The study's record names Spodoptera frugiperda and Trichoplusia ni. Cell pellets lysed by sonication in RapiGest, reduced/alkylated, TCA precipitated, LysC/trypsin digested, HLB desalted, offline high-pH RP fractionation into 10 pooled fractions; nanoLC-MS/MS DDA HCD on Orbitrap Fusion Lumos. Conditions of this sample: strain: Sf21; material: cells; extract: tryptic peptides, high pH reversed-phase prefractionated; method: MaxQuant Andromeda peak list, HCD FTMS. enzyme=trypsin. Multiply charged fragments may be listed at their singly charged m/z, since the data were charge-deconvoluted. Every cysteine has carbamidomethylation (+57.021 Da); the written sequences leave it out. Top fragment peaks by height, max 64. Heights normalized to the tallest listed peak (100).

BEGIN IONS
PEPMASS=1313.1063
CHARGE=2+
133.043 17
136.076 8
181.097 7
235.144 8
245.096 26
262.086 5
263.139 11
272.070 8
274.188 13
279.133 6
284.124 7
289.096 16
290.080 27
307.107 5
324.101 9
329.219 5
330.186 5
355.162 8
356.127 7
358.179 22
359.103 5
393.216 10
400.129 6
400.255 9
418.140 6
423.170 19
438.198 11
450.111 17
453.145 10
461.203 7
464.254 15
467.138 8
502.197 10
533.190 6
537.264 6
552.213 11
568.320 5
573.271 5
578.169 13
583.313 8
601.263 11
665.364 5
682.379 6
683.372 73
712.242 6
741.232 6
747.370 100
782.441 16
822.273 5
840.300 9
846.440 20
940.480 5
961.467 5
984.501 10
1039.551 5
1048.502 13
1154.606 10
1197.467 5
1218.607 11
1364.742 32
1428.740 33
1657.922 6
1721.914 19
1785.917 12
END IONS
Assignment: VYCECQPM[Oxidation]LPLGLSDVPGEAM[Oxidation]VK [confident]
Modified residues: oxidation on M8 and oxidation on M21 | Elemental formula: C112H181N27O37S4 | Monoisotopic mass: 2624.1995 Da | Error: -0.5 ppm | Matched intensity: 73% | Bond coverage: 13 of 22 | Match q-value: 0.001 | Observed mass: 2624.198 Da | Order not fixed by the main ion series: V1-Y2, P7-L9, P10-L11, G12-L13, P17-E19, M21-K23
Marked peaks: 393.216 [y3 +M[Oxidation]VK] | 464.254 [y4 +A] | 747.370 [y7 +PGE] | 846.440 [y8 +V] | 961.467 [y9 +D] | 1048.502 [y10 +S] | 1218.607 [y12 +GL] | 1428.740 [y14 +PL] | 1785.917 [y17 +PM[Oxidation]L] | 263.139 [b2 +VY] | 423.170 [b3 +C] | 552.213 [b4 +E] | 712.242 [b5 +C] | 840.300 [b6 +Q] | 1197.467 [b9 +PM[Oxidation]L] | 329.219 [y3-CH4SO] | 400.255 [y4-CH4SO] | 683.372 [y7-CH4SO] | 782.441 [y8-CH4SO] | 984.501 [y10-CH4SO] | 1154.606 [y12-CH4SO] | 1364.742 [y14-CH4SO] | 1721.914 [y17-CH4SO] | 235.144 [a2] | 284.124 [internal PGE] | 355.162 [internal PGEA] | 358.179 [internal PM[Oxidation]L] | 400.129 [internal ECQ-H2O] | 418.140 [internal ECQ] | 450.111 [internal CEC] | 453.145 [internal YCE] | 502.197 [internal PGEAM[Oxidation]] | 568.320 [internal PM[Oxidation]LPL] | 578.169 [internal CECQ] | 583.313 [internal PLGLSD] | 601.263 [internal PGEAM[Oxidation]V] | 133.043 [immonium C(cam)] | 136.076 [immonium Y]